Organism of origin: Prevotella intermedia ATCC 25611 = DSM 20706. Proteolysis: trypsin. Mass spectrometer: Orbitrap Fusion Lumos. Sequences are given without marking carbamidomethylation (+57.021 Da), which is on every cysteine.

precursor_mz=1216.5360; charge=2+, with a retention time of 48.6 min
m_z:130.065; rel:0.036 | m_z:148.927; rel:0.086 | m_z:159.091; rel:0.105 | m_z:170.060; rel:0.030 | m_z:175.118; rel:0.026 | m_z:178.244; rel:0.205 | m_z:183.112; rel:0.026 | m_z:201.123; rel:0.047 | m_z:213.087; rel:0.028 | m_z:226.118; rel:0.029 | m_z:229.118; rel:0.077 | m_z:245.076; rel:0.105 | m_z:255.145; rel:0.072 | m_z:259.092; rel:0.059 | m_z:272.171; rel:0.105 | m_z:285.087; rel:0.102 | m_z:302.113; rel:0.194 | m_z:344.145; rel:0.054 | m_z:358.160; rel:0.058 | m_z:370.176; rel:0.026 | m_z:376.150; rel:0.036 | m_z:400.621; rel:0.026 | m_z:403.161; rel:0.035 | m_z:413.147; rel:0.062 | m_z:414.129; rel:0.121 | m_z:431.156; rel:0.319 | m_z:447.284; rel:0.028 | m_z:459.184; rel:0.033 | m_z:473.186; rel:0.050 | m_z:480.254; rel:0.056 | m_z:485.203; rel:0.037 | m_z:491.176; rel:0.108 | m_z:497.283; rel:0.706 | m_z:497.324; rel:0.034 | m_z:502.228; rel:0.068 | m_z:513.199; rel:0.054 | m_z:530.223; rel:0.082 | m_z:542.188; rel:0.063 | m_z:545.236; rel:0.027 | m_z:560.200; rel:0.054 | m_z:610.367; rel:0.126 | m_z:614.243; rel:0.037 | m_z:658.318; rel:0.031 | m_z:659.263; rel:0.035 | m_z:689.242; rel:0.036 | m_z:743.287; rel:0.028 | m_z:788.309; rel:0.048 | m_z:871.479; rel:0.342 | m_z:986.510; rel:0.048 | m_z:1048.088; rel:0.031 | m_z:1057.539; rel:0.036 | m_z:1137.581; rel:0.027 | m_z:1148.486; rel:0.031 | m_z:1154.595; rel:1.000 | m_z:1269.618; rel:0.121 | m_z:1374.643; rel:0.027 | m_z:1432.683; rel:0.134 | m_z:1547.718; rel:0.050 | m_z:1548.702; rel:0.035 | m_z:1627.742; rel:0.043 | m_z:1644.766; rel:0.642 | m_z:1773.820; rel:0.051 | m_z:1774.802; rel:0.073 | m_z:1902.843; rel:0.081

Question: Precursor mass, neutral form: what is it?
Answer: The calculation (m/z − 1.00728) × 2 returns 2431.057 Da.

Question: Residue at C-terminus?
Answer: That is arginine (R).

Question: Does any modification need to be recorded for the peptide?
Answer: Modifications to report: none.

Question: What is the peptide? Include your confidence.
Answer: WDEVEEPDYDPADNFIPQPR, 99%

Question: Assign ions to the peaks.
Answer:
1154.595 y10
497.283 y4
1644.766 y14
871.479 y7
431.156 b3
302.113 b2
1432.683 y12
610.367 y5
1269.618 y11
491.176 internal PDYD
245.076 internal DE
159.091 immonium W
272.171 y2
530.223 b4
1902.843 y16
229.118 internal EV
255.145 y2-NH3
502.228 a4
413.147 b3-H2O
259.092 internal EE
358.160 internal EVE
480.254 y4-NH3
344.145 internal DEV
1773.820 y15
473.186 internal DEVE
1547.718 y13
986.510 y8
788.309 b6
201.123 internal EV-CO
1627.742 y14-NH3
376.150 internal PDY
1057.539 y9
659.263 b5
403.161 a3
658.318 internal PADNFI
226.118 internal PQ
213.087 internal PD
545.236 internal PADNF
175.118 y1

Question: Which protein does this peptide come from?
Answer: DNA mismatch repair protein (CTM46_09845, A0A2D3LMK5), residues 91 to 110; the same sequence is also encoded elsewhere (other genes: 2).

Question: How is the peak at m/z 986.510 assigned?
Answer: m/z 986.510, ion y8, the last 8 residues (DNFIPQPR), charge 1+.